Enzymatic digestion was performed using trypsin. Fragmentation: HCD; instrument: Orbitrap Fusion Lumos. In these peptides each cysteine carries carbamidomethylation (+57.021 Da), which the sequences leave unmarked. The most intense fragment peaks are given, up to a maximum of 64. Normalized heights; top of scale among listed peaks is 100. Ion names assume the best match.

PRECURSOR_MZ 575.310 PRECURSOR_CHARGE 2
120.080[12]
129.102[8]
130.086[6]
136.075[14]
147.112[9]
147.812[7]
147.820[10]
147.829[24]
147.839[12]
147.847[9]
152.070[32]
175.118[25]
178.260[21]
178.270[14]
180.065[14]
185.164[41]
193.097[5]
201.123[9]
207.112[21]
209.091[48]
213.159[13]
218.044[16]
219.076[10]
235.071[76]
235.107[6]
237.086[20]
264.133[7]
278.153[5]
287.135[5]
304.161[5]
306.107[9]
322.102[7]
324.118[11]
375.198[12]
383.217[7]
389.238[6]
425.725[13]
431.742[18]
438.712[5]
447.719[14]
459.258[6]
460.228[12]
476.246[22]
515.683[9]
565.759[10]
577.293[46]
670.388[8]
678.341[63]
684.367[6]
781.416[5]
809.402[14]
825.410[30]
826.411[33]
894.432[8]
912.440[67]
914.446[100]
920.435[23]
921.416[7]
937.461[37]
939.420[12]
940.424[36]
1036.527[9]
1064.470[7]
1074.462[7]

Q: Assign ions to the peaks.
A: 147.11 is y1 | 389.24 is y3 | 809.40 is y6 | 937.46 is y7 | 1036.53 is y8 | 213.16 is b2 | 129.10 is y1-18 | 130.09 is y1-17 | 920.44 is y7-17 | 460.23 is y7-18^2 | 185.16 is a2 | 136.08 is immonium Y

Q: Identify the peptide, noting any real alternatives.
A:
- IVQEYQLEK [confident]

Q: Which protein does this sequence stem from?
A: NADH dehydrogenase [ubiquinone] 1 alpha subcomplex assembly factor 4 (NDUFAF4, A0A8I5N6Z9, Papio anubis), residues 138 to 146.

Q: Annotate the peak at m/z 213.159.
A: m/z 213.159 = b2; the first 2 residues (IV), charge 1+.

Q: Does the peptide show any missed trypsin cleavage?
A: Zero missed sites.